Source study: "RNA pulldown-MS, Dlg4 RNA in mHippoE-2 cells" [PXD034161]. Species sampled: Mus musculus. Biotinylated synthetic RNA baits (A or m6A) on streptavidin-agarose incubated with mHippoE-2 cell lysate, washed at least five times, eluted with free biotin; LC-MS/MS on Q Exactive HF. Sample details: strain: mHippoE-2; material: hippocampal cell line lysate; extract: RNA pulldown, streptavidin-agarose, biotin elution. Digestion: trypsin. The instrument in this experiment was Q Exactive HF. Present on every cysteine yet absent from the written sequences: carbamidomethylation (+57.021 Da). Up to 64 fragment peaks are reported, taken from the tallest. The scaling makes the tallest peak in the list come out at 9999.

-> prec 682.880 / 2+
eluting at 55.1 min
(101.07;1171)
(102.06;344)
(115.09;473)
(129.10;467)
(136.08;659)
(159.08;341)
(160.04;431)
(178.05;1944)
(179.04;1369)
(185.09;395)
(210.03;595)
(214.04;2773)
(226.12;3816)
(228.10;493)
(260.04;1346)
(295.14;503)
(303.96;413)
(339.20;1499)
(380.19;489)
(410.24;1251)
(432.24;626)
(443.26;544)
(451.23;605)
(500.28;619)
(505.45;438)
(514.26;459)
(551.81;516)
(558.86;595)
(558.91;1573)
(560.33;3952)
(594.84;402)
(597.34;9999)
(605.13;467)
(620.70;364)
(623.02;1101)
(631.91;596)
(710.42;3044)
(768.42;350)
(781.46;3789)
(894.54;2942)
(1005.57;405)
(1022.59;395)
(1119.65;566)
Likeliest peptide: ASSPQLALPGPQAK (almost certain)
Molecular formula: C60H101N17O19
Calculated mass: 1363.7460 Da
Matched intensity: 69%
Bond coverage: 9 of 13
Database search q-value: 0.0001
Protein match: Enkurin domain-containing protein 1 (Enkd1, Q7TSV9)
Location: 180-193
Order not shown by the fragments: A1-S2, P11-K14
Matched peaks: y(4) at 443.26, y(5) +G at 500.28, y(6) +P at 597.34, y(7) +L at 710.42, y(8) +A at 781.46, y(9) +L at 894.54, y(10) +Q at 1022.59, y(11) +P at 1119.65, y(11)²⁺ at 560.33, b(2) +AS at 159.08, b(8) at 768.42, y(1)-H2O at 129.10, y(10)-NH3 at 1005.57, y(11)-NH3²⁺ at 551.81, y(12)-H2O²⁺ at 594.84, b(3)-H2O at 228.10, int(SP) at 185.09, int(PQ) at 226.12, int(PQL) at 339.20, int(PGPQ) at 380.19, int(PQLA) at 410.24, int(PGPQA) at 451.23, imm(Q) at 101.07